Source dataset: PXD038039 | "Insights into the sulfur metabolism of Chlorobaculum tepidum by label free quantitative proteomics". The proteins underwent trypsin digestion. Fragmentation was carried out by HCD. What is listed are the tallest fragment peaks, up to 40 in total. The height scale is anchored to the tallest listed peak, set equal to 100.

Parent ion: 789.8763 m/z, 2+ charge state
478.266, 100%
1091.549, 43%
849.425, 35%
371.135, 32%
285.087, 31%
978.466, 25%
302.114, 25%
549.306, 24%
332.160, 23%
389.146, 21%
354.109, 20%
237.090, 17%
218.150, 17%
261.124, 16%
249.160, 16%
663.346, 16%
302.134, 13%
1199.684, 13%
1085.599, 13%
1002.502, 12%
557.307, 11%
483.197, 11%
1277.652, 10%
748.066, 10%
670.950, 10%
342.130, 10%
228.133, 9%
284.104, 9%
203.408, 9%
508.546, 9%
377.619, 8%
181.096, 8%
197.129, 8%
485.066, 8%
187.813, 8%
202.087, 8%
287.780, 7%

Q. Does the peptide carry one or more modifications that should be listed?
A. Nope.

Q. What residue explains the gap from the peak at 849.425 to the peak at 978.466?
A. Subtraction gives 129.041, which matches the residue mass of glutamate (E) (129.043).

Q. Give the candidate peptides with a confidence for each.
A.
1) WDSVLEWNAPYAK, 90%

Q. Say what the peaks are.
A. 218.150 y2, 261.124 int PY, 284.104 b2-H2O, 302.114 b2, 302.134 int DSV, 332.160 int APY, 371.135 b3-H2O, 389.146 b3, 478.266 y4, 549.306 y5, 663.346 y6, 849.425 y7, 978.466 y8, 1091.549 y9, 1277.652 y11